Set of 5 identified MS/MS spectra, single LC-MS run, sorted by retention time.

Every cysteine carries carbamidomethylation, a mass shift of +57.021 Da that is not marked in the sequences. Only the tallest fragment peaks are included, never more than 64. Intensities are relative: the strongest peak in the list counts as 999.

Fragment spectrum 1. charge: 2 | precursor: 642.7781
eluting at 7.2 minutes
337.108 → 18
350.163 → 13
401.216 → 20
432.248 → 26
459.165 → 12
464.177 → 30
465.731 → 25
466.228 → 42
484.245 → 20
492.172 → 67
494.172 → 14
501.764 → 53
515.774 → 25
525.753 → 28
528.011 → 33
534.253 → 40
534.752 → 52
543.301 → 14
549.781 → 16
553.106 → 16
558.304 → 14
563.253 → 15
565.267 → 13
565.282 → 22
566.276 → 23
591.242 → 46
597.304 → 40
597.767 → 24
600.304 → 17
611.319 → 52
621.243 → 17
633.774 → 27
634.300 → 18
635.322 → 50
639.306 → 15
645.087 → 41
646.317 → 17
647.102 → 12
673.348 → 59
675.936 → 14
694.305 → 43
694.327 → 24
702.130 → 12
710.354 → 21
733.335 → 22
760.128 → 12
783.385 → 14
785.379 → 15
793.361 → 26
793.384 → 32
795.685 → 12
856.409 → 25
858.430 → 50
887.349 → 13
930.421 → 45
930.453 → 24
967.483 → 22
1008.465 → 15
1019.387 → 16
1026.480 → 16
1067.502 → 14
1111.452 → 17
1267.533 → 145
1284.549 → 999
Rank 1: CGHHVEFNER
Reliability: 90%
Next best: none
Annotated peaks: 565.267 is y(4) | 694.305 is y(5) +E | 793.384 is y(6) +V | 930.453 is y(7) +H | 465.731 is y(7)^2+ | 1067.502 is y(8) +H | 534.253 is y(8)^2+ | 492.172 is b(4) | 591.242 is b(5) +V | 337.108 is b(3)-H2O | 633.774 is precursor-H2O^2+ | 1284.549 is precursor | 534.752 is y(8)^2+ M+1

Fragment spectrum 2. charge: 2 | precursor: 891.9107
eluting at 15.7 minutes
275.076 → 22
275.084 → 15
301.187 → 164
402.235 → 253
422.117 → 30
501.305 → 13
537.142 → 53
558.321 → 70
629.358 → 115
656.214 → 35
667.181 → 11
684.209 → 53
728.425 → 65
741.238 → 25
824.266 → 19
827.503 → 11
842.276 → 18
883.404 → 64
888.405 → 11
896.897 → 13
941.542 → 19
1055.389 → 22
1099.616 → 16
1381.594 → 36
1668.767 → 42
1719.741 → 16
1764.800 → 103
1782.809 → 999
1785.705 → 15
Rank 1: NCM(+15.99)DFGTNVVAGVTPGK
Reliability: 99%
Next best: none
Annotated peaks: 301.187 is y(3) +PGK | 402.235 is y(4) +T | 501.305 is y(5) +V | 558.321 is y(6) +G | 629.358 is y(7) +A | 728.425 is y(8) +V | 827.503 is y(9) +V | 941.542 is y(10) +N | 1099.616 is y(12) +GT | 1668.767 is y(16) | 275.084 is b(2) +NC | 422.117 is b(3) +M(+15.99) | 537.142 is b(4) +D | 684.209 is b(5) +F | 741.238 is b(6) +G | 842.276 is b(7) +T | 1055.389 is b(9) +NV | 1381.594 is b(13) | 667.181 is b(5)-NH3 | 824.266 is b(7)-H2O | 656.214 is a(5) | 883.404 is precursor-NH3^2+ | 1782.809 is precursor

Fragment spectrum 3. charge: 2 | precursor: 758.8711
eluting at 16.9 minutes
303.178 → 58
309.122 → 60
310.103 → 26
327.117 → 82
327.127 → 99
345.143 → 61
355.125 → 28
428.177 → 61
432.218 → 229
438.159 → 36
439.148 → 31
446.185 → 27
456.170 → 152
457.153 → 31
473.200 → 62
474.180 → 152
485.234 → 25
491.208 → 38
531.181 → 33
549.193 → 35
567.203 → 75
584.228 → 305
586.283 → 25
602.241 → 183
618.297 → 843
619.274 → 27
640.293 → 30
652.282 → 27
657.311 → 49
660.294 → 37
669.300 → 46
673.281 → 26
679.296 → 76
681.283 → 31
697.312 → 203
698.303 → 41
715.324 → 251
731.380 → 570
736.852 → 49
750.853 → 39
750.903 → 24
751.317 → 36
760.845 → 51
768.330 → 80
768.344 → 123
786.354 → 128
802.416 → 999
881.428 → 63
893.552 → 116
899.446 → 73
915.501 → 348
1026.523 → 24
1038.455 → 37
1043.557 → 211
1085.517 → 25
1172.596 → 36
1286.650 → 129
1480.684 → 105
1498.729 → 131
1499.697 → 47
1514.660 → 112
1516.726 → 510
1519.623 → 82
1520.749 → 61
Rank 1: ETNEQIAIWEGAR
Reliability: 99%
Next best: none
Annotated peaks: 303.178 is y(3) +GAR | 432.218 is y(4) +E | 618.297 is y(5) +W | 731.380 is y(6) +I | 802.416 is y(7) +A | 915.501 is y(8) +I | 1043.557 is y(9) +Q | 1172.596 is y(10) +E | 1286.650 is y(11) +N | 345.143 is b(3) +ETN | 474.180 is b(4) +E | 602.241 is b(5) +Q | 715.324 is b(6) +I | 786.354 is b(7) +A | 899.446 is b(8) +I | 1085.517 is b(9) +W | 1026.523 is y(9)-NH3 | 327.127 is b(3)-H2O | 456.170 is b(4)-H2O | 457.153 is b(4)-NH3 | 584.228 is b(5)-H2O | 697.312 is b(6)-H2O | 698.303 is b(6)-NH3 | 768.344 is b(7)-H2O | 881.428 is b(8)-H2O | 446.185 is a(4) | 1516.726 is precursor | 473.200 is int(TNEQ) | 485.234 is int(NEQI)

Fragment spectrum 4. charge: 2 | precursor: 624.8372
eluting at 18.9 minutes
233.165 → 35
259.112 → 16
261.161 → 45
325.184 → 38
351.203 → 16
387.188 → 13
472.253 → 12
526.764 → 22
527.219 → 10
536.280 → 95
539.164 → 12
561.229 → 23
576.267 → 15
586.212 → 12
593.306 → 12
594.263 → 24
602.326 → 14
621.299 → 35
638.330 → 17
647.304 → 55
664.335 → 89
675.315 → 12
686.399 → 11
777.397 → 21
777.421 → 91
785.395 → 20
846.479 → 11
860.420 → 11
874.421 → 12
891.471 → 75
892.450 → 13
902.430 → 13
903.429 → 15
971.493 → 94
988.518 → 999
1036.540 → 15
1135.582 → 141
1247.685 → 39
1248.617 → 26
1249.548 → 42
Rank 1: LFPNLQGQFGK
Reliability: 99%
Next best: none
Annotated peaks: 351.203 is y(3) +FGK | 536.280 is y(5) +GQ | 664.335 is y(6) +Q | 777.421 is y(7) +L | 891.471 is y(8) +N | 988.518 is y(9) +P | 1135.582 is y(10) +F | 261.161 is b(2) +LF | 472.253 is b(4) +PN | 647.304 is y(6)-NH3 | 971.493 is y(9)-NH3 | 233.165 is a(2) | 325.184 is int(PNL)

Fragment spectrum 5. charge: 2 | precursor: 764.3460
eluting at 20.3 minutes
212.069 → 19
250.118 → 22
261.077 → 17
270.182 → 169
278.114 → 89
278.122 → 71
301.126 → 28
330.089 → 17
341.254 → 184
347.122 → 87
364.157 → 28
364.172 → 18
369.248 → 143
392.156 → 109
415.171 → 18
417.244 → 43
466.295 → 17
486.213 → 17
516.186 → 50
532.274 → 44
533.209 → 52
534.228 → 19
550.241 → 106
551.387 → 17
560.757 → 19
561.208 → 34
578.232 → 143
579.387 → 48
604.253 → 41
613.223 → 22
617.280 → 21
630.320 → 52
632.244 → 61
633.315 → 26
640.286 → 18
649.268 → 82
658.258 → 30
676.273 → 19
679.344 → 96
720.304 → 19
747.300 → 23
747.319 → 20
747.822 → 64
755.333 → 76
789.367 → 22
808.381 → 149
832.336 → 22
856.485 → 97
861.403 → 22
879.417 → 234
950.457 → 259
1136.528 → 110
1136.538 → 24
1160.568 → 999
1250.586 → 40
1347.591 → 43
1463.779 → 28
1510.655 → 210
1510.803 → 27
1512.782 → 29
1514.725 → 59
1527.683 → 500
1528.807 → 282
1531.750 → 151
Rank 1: YNNWAAEFDLER
Reliability: 99%
Next best: none
Annotated peaks: 417.244 is y(3) +LER | 532.274 is y(4) +D | 679.344 is y(5) +F | 808.381 is y(6) +E | 879.417 is y(7) +A | 950.457 is y(8) +A | 1136.538 is y(9) +W | 1250.586 is y(10) +N | 278.114 is b(2) +YN | 392.156 is b(3) +N | 578.232 is b(4) +W | 649.268 is b(5) +A | 720.304 is b(6) +A | 861.403 is y(7)-H2O | 617.280 is y(10)-NH3^2+ | 1347.591 is y(11)-NH3 | 561.208 is b(4)-NH3 | 632.244 is b(5)-NH3 | 832.336 is b(7)-NH3 | 250.118 is a(2) | 364.157 is a(3) | 550.241 is a(4) | 755.333 is precursor-H2O^2+ | 1527.683 is precursor | 415.171 is int(NNW) | 486.213 is int(NNWA)
Looks chimeric with: IVGVPLWGNTESTR (2+), giving 270.182 is b(3) | 369.248 is b(4) | 579.387 is b(6) | 1160.568 is y(10)

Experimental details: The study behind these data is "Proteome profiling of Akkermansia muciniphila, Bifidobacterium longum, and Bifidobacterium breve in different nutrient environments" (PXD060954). This one is from Akkermansia muciniphila ATCC BAA-835. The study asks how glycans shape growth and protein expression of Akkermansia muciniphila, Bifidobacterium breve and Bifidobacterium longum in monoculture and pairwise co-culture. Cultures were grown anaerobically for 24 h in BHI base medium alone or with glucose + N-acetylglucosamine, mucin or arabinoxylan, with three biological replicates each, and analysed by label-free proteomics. Conditions of this sample: strain: ATCC BAA-835; treatment: monoculture; medium: BHI base medium; material: cell pellet; time: 24 h. Cleaved with trypsin. Data were collected on timsTOF Pro.